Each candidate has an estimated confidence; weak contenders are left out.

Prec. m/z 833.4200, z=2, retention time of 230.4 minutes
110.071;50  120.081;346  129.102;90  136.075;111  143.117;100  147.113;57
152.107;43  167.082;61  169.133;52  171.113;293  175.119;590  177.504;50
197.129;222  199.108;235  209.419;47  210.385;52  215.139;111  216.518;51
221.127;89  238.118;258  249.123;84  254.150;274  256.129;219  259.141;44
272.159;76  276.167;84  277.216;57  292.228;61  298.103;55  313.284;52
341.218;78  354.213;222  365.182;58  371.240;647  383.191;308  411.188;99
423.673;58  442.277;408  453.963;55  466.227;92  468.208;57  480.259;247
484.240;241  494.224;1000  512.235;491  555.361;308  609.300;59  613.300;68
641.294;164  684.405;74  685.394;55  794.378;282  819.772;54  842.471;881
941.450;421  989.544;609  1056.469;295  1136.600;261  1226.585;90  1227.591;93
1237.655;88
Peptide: Q(+0.98)EGLTFFGTELAPVR (confidence 0.80); else QEGLTFFGTELAPVR with an M+1 precursor (confidence 0.10)
The 1 Da shift has two readings: isotope or deamidation.
Protein: Pre-B-cell leukemia transcription factor-interacting protein 1 (PBXIP1, Q96AQ6) | Protein's organism: Homo sapiens | Neutral mass: 1664.825 Da
Assignments under the best match:
120.081,imm(F)
143.117,int. GL-CO
169.133,int. PV-CO
171.113,int. GL
175.119,y1
197.129,int. PV
215.139,int. LT
221.127,int. TF-CO
249.123,int. TF
254.150,int. GLT-H2O
272.159,int. GLT
298.103,b3-H2O
354.213,y3-NH3
371.240,y3
411.188,b4-H2O
442.277,y4
512.235,b5-H2O
555.361,y5
684.405,y6
842.471,y8
989.544,y9
1136.600,y10
1237.655,y11

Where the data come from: The analysed material came from Homo sapiens. The sample was digested using trypsin. Fragmentation technique: HCD.